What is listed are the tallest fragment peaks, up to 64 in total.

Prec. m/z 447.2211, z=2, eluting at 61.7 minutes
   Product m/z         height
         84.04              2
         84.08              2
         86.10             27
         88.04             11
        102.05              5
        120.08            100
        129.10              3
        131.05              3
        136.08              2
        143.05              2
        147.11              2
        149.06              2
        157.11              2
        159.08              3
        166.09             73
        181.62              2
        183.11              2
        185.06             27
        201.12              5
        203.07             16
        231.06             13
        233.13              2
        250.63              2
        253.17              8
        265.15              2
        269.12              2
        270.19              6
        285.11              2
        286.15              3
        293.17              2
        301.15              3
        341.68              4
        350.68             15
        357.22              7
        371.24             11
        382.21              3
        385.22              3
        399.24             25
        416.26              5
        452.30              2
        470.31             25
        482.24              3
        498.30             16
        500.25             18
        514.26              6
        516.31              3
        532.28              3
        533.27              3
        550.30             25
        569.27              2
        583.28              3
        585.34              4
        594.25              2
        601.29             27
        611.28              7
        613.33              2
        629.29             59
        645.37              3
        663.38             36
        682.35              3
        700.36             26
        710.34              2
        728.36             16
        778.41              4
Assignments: {"imm(L/I)": 86.10, "imm(D)": 88.04, "imm(F)": 120.08, "y1": 166.09, "b4++": 250.63, "b2-NH3": 253.17, "b2": 270.19, "a3": 357.22, "b3": 385.22, "b4-H2O": 482.24, "b4": 500.25, "a5": 585.34, "b5": 613.33, "a6": 700.36, "b6-H2O": 710.34, "b6": 728.36}
Peptide matches:
  RLDDIDF: probable, 95%
Precursor mass error: -1.6 ppm
Backbone bonds with an ion: 5 of 6
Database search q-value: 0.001
Observed mass: 892.428 Da
Specificity: one end was not made by the enzyme

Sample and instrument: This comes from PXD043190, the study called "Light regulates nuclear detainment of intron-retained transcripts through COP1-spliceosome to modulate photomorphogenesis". Sample from Arabidopsis thaliana. The proteins underwent trypsin digestion. The mass spectrometer used was Orbitrap Fusion, with HCD as the fragmentation method.